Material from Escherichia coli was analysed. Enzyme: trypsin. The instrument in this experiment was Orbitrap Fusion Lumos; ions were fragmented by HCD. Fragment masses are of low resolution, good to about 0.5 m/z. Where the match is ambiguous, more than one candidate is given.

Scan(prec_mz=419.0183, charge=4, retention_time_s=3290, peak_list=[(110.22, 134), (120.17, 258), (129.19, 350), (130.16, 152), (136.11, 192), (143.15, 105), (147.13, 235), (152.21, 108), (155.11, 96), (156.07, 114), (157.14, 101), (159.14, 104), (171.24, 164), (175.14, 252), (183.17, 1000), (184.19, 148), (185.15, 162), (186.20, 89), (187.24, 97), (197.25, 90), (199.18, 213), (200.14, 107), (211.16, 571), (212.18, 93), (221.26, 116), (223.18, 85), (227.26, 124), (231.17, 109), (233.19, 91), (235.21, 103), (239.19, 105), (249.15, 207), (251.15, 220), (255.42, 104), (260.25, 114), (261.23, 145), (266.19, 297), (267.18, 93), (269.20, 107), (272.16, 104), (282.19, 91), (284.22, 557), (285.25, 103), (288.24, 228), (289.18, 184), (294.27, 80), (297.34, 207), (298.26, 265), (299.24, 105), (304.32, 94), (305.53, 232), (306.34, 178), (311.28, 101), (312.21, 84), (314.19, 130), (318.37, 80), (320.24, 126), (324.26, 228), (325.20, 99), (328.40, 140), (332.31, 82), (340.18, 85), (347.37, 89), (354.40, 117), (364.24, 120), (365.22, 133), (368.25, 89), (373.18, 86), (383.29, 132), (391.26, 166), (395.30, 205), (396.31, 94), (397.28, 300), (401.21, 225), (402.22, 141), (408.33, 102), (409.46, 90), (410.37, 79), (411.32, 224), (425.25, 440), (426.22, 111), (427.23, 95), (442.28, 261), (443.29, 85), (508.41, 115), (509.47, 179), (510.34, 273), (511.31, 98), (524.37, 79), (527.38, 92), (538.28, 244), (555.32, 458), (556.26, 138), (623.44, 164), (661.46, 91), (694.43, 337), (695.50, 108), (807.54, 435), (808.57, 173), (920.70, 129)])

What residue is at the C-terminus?
Lysine (K)

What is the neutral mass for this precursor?
1672.044 Da, i.e. (m/z − 1.00728) × 4.

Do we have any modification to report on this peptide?
Modifications to report: none.

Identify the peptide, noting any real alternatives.
KQANLTPLLAILLHK
Confidence in the match: 99%
Lower-ranked matches: n/a

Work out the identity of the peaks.
284.22,y2
555.32,b5
807.54,y7
129.19,b2++ or y1-H2O
694.43,y6
397.28,y3
266.19,y2-H2O
510.34,y4
442.28,b4
538.28,b5-NH3
147.13,y1
509.47,y9++
808.57,y7 isotope
623.44,y5
556.26,b5 isotope
920.70,y8
239.19,b2-H2O
511.31,y4 isotope
443.29,b4 isotope

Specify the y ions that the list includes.
y1, y2, y3, y4, y5, y6, y7, y8 and y9.

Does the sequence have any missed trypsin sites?
1: after K1.

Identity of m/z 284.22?
m/z 284.22 is identified as y2, representing the last 2 residues (HK), charge 1+.